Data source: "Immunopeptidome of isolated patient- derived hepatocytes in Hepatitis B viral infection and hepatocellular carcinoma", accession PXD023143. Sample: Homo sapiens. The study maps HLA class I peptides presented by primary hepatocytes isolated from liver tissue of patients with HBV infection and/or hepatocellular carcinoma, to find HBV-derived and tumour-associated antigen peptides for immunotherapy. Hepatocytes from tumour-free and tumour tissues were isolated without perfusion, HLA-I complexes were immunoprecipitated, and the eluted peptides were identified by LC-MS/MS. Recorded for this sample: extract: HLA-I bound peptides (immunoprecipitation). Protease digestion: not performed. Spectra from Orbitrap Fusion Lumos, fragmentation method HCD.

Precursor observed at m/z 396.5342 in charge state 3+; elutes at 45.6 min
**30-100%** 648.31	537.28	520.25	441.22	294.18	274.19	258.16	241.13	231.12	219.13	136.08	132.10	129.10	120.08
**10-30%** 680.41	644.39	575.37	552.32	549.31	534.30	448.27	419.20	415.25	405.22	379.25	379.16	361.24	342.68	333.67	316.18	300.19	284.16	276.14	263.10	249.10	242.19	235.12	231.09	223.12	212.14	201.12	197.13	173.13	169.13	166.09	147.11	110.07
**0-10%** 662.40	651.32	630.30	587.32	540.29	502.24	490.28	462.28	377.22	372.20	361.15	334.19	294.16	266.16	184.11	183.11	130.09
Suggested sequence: TRFDQVM[Oxidation]KF - secure
PTMs: oxidation on M7; Molecular formula: C53H82N14O15S; Precursor mass error: +0.2 ppm; Backbone bonds with an ion: 7 of 8; Taxon: Homo sapiens; Neutral mass: 1186.581 Da
Assignments:
F immonium 120.08
y1 166.09
b2-NH3 241.13
b2 258.16
y2 294.18
y3-CH4SO 377.22
b3 405.22
int(RFD) 419.20
y3 441.22
b4-H2O 502.24
b4 520.25
y4 540.29
b5-H2O 630.30
b5 648.31
y5-NH3 651.32